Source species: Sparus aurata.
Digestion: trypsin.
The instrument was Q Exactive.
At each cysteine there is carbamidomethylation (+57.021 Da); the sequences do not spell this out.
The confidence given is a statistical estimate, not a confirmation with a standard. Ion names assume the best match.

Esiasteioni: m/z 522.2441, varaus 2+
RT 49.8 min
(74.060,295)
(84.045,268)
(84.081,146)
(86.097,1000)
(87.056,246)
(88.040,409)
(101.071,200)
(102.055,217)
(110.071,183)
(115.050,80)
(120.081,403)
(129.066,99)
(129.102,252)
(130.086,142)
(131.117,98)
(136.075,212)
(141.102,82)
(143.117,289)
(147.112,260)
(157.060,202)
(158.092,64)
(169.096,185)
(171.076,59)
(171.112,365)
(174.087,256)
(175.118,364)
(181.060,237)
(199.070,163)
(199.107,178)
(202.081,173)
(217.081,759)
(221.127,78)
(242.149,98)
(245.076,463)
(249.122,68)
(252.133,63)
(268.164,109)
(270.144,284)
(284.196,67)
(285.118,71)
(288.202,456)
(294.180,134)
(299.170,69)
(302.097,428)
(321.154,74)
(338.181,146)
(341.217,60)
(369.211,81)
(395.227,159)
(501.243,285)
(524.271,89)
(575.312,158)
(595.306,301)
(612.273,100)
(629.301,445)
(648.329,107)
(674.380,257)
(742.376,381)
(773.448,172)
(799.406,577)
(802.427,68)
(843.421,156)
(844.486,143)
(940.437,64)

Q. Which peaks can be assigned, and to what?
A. 175.118 y1+; 338.181 y2+; 501.243 y3+; 629.301 y4+; 799.406 y6+; 245.076 b2+; 302.097 b3+; 158.092 y1-NH3+; 321.154 y2-NH3+; 612.273 y4-NH3+; 88.040 a1+; 217.081 a2+; 143.117 internal-GL-CO; 171.112 internal-GL; 242.149 internal-LQ; 299.170 internal-GLQ; 84.045 imm. E-H2O; 86.097 imm. L/I; 101.071 imm. Q; 102.055 imm. E; 136.075 imm. Y

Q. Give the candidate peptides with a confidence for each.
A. DEGLQYYR, 99%
Another precursor seems to contribute: TPAVVTADLR (2+), giving 199.107 b2+; 270.144 b3+; 288.202 y2+; 369.211 b4+; 575.312 y5+; 674.380 y6+; 773.448 y7+; 844.486 y8+